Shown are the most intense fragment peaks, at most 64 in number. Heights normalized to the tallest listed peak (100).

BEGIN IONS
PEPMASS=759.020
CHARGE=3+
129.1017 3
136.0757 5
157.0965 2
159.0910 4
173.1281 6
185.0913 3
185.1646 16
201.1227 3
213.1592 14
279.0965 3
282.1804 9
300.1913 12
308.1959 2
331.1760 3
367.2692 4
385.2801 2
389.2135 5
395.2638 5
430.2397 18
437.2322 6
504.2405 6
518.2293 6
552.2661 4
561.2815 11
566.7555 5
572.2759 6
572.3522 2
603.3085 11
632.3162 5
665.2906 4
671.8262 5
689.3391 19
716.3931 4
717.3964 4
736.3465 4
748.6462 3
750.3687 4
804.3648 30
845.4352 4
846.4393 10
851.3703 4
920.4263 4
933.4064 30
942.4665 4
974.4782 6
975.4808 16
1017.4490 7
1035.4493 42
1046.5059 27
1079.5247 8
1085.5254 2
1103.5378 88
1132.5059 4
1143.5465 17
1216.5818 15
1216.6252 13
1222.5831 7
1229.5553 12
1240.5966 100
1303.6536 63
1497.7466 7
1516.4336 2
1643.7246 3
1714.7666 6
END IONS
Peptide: SPWSNK(cam)YDPPLEDGAMPSAR
Match confidence: 0.60
Lower-ranked matches: (cam)-SPWSNKYDPPLEDGAMPSAR [0.05]; anything else [0.35]
Measured neutral mass: 2274.038 Da
Ions assigned (first sequence): 1240.5966 is y12; 1035.4493 is b8; 933.4064 is y9; 804.3648 is y8; 689.3391 is y7; 430.2397 is y4; 1143.5465 is y11; 1229.5553 is b10; 561.2815 is y5; 1017.4490 is b8-H2O; 1222.5831 is y12-H2O; 572.2759 is y11++; 1714.7666 is b15; 518.2293 is b8++; 671.8262 is b11++; 136.0757 is immonium Y; 566.7555 is b9++; 632.3162 is y6; 1132.5059 is b9; 920.4263 is b7; 552.2661 is PPLED internal; 159.0910 is immonium W; 736.3465 is b12++; 1643.7246 is b14; 279.0965 is YD internal; 185.0913 is b2; 308.1959 is PPL internal; 157.0965 is a2

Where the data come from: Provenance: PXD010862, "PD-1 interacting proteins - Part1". The sample derives from Mus musculus. Sample details: material: CD4+ effector T cells; extract: Strep-Tactin affinity purification of PD-1 complexes. Digested with trypsin. Mass spectrometer: Orbitrap Fusion Lumos. Fragment peaks have been charge-reduced to 1+ wherever their charge could be determined.